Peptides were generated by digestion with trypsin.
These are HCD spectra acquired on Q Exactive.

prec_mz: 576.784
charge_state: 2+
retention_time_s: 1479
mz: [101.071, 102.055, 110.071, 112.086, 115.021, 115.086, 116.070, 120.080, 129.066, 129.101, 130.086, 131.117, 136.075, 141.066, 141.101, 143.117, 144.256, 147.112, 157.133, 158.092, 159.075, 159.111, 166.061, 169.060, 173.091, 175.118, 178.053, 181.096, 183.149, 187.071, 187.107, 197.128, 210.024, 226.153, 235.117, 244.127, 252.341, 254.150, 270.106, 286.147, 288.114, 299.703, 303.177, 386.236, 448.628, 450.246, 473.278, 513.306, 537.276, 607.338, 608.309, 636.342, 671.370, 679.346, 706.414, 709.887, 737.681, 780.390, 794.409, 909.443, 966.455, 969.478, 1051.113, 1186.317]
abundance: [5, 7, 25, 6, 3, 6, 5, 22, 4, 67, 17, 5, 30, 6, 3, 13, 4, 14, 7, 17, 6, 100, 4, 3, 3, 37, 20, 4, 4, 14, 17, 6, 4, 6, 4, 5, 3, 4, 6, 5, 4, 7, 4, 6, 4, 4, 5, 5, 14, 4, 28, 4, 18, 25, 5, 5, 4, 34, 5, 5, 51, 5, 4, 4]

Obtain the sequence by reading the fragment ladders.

The precursor has m/z 576.784 and charge 2+, which gives a neutral mass of 1151.553 Da.

y ladder, read from the C-terminal end, beginning with water plus a proton (19.018):
y1 175.118: +156.100 = R
y? 303.177: +128.059 = perhaps Q, or A + G (order unknown)
y? 450.246: +147.069 = F
y? 537.276: +87.030 = S
y? 608.309: +71.033 = A
y? 679.346: +71.037 = A
y? 780.390: +101.044 = T
y? 909.443: +129.053 = E
y? 966.455: +57.012 = G
Subtracting the last y ion from MH+: 186.11 = perhaps S + V (order unknown)

b series | from N-terminus | start H+ (1.007):
b2 187.107: +186.100 = perhaps S + V (order unknown)
b3 244.127: +57.020 = G

So far the sequence reads (186.100 Da)GETAASF(128.059 Da)R, with masses in place of the unread parts.

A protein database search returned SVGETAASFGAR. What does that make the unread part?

186.100 Da is SV, whose residues add up to 186.100.
128.059 Da is GA, whose residues add up to 128.059.
Whole peptide: calculated 1151.557 Da, measured 1151.553.

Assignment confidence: 99%
Labelled peaks: a2 at 159.111 | y10 at 966.455 | y1 at 175.118 | y8 at 780.390 | y6 at 608.309 | y7 at 679.346 | F immonium at 120.080 | y1-NH3 at 158.092 | b2 at 187.107 | internal GE at 187.071 | y5 at 537.276 | E immonium at 102.055 | internal AS at 159.075 | internal AS-H2O at 141.066 | R-NH3 immonium at 112.086 | y9 at 909.443 | y3-NH3 at 286.147 | b3 at 244.127 | internal GA-CO at 101.071 | y4 at 450.246 | internal GA at 129.066 | y3 at 303.177 | internal GE-H2O at 169.060 | internal TA at 173.091